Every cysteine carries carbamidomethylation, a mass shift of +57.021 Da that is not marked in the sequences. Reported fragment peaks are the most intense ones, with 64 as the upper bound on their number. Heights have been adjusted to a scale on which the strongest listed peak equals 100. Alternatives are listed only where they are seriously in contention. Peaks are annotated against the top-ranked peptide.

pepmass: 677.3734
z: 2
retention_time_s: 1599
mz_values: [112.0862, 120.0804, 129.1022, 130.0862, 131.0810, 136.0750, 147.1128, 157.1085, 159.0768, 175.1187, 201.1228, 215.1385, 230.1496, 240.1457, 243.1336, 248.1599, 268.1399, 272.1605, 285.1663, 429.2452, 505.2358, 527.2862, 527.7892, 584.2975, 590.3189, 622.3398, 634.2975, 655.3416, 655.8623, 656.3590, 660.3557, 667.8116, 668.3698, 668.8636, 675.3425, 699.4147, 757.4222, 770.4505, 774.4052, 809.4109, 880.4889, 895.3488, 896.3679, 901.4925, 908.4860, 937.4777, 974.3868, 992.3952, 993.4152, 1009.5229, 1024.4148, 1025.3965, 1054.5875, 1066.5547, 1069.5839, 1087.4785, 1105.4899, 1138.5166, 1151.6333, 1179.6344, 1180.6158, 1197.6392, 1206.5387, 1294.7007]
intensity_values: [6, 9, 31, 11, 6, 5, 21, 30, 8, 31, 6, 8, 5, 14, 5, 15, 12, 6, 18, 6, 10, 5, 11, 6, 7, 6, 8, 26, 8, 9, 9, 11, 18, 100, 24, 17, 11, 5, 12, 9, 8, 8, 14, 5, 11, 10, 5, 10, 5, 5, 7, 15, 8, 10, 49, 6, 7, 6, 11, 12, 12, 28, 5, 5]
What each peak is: 175.1187 = y1 | 699.4147 = y7 | 770.4505 = y8 | 901.4925 = y9 | 1069.5839 = y11 | 1197.6392 = y12 | 285.1663 = b2 | 584.2975 = b5 | 655.3416 = b6 | 809.4109 = b8 | 908.4860 = b9 | 1009.5229 = b10 | 1066.5547 = b11 | 1179.6344 = b12 | 590.3189 = b12^2+ | 157.1085 = y1-H2O | 429.2452 = y4-NH3 | 1180.6158 = y12-NH3 | 268.1399 = b2-NH3 | 1151.6333 = a12 | 668.3698 = p-H2O^2+ | 668.8636 = p-NH3^2+ | 131.0810 = int(TG-CO) | 159.0768 = int(TG) | 201.1228 = int(VT) | 272.1605 = int(TGL) | 112.0862 = imm(R-NH3)
Plausible peptides:
  RQPAMAPGVTGLR [almost certain]
Mods: none | Elemental formula: C57H100N20O16S | Bonds covered: 10 of 12 | Neutral mass: 1352.732 Da | Order not fixed by the main ion series: P3-A4, P7-G8

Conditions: Sample details: run type: standard. Fragmentation | HCD. Origin: chemical peptide synthesis.